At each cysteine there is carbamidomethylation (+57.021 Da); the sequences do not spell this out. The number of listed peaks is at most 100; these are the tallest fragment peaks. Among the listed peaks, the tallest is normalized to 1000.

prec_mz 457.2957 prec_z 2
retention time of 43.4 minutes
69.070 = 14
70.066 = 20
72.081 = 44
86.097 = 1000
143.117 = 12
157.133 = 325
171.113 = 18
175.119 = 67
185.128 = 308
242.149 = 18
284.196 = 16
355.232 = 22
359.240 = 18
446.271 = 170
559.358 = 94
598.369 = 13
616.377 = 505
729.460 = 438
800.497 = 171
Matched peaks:
m/z 175.119: y1
m/z 359.240: y3
m/z 446.271: y4
m/z 559.358: y5
m/z 616.377: y6
m/z 729.460: y7
m/z 800.497: y8
m/z 185.128: b2
m/z 355.232: b4
m/z 598.369: y6-H2O
m/z 157.133: a2
m/z 143.117: internal-LG-CO
m/z 171.113: internal-LG
m/z 242.149: internal-ALG
m/z 284.196: internal-LGL
m/z 86.097: immonium L/I
Possible peptides: {"IALGLSLAR": 0.99}
Mods: none | Formula: C41H76N12O11 | Calculated mass: 912.5757 Da | Share of listed intensity explained: 98% | Cleavages seen: 7 of 8 | Source protein: Glucosamine-6-phosphate deaminase (RAM_44060, A0A9R0UDT2) | Residues: 322-330 | Protein's organism: Amycolatopsis mediterranei

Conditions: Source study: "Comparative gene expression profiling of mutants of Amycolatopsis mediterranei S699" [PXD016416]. In terms of species, the sample is from Amycolatopsis mediterranei S699. Experimental condition: material: cells. Proteolysis: trypsin. Which instrument? Q Exactive.